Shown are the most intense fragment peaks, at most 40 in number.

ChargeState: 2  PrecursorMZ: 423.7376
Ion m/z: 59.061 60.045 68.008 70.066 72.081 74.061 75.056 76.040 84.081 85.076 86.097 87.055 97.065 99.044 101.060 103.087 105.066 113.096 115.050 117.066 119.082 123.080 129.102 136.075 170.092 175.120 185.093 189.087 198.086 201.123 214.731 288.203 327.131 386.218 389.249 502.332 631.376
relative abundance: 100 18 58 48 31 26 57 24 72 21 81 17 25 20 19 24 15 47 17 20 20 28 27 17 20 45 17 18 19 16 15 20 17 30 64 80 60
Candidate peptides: {"GGTELTIR": "99%"}
PTMs: none | Molecular formula: C35H63N11O13 | Calculated monoisotopic mass: 845.4607 Da | Error: -0.0 ppm | Cleavages seen: 6 of 7 | Taxon: Chlamydomonas reinhardtii | Neutral mass: 845.461 Da | Residues whose order the peaks leave open: none
Annotated peaks: 175.120 (y1); 288.203 (y2); 389.249 (y3); 502.332 (y4); 631.376 (y5); 115.050 (b2); 386.218 (y7-H2O++); 198.086 (b3-H2O); 327.131 (b4-H2O); 87.055 (a2); 74.061 (T immonium); 86.097 (L/I immonium)

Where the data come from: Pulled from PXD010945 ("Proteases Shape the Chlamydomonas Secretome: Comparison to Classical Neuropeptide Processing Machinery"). Taxon: Chlamydomonas reinhardtii. Recorded for this sample: material: soluble secretome of mating gametes; extract: SDS-PAGE gel slice, tryptic digest. For digestion, trypsin was used. What were the spectra measured on? Orbitrap Fusion.